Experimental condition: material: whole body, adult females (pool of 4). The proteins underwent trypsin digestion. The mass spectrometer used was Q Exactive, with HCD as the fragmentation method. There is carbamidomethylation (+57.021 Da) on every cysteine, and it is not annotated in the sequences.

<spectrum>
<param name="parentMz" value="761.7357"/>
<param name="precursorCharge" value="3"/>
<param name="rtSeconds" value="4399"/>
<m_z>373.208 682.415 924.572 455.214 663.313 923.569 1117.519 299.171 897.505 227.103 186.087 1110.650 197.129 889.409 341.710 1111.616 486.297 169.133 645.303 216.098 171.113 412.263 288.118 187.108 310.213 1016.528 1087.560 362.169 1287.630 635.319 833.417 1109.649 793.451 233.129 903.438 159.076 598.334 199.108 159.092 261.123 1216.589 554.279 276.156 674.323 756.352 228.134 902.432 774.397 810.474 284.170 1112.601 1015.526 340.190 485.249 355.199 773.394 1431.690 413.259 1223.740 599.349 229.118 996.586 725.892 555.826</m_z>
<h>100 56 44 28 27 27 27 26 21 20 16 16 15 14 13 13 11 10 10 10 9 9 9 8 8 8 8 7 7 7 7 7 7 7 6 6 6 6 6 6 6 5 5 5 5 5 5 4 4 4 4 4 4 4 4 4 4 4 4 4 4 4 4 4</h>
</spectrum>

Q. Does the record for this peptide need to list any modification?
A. No modification to report.

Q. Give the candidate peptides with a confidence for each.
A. AVPYTGPFPELDVSQPVIPEK
Confidence in the match: 0.99

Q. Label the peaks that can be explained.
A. 276.16 (y2 +EK); 373.21 (y3 +P); 187.11 (y3²⁺); 486.30 (y4 +I); 682.42 (y6 +PV); 341.71 (y6²⁺); 810.47 (y7 +Q); 897.51 (y8 +S); 996.59 (y9 +V); 1111.62 (y10 +D); 725.89 (y13²⁺ +PEL); 171.11 (b2 +AV); 833.42 (b8); 1287.63 (b12); 355.20 (y3-H2O); 793.45 (y7-NH3); 310.21 (int(PVI)); 340.19 (int(PEL)); 362.17 (int(PYT)); 455.21 (int(PELD)); 554.28 (int(PELDV)); 663.31 (int(PYTGPF))

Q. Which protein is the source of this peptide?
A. Acetyl-CoA carboxylase (PSYICH_LOCUS350, A0A9P0CJ11), residues 901 to 921.

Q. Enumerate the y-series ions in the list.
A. y2, y3, y4, y6, y7, y8, y9, y10 and y13.

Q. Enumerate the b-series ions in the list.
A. b2, b8 and b12.

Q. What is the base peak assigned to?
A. For m/z 373.208, the assignment is y3: the last 3 residues (PEK), charge 1+.